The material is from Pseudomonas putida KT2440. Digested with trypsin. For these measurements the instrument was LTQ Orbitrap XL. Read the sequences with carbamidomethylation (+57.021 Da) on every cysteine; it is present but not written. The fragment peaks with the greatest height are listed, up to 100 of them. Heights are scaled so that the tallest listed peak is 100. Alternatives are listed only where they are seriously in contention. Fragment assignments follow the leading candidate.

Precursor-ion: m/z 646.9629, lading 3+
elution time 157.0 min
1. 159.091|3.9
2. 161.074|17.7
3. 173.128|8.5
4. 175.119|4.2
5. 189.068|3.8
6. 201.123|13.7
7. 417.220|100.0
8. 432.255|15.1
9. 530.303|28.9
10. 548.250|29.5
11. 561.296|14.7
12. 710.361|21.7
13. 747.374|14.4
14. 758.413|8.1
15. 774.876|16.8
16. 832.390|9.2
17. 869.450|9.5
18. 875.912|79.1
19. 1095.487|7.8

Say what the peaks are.
159.091  immonium W
161.074  a2
173.128  internal SL-CO
175.119  y1
189.068  b2
201.123  internal SL
432.255  y4
561.296  y5
710.361  y12²⁺
747.374  y6
774.876  y13²⁺
832.390  y14²⁺
875.912  y15²⁺

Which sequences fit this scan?
GMSDEQGRSPFWESLGR - 99%

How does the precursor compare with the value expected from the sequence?
Calculated m/z: 646.9636; error: -1.1 ppm.